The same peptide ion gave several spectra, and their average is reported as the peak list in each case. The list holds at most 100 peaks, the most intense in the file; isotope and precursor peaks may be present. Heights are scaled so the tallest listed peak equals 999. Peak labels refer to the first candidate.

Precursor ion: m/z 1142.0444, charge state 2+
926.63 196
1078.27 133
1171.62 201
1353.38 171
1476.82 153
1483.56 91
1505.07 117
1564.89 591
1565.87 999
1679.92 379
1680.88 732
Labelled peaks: 926.63 y_8; 1565.87 y_14; 1680.88 y_15
First choice: DVFAGIDPDLDAQVEFGAFQ(deam)K
Confidence in the match: weak
Alternatives: DVFAGIDPDLDAQ(deam)VEFGAFQK [very weak]

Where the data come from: Species of origin: Arabidopsis thaliana. Fragmentation mode: CID. The fragment scans are low resolution (about ±0.5 m/z).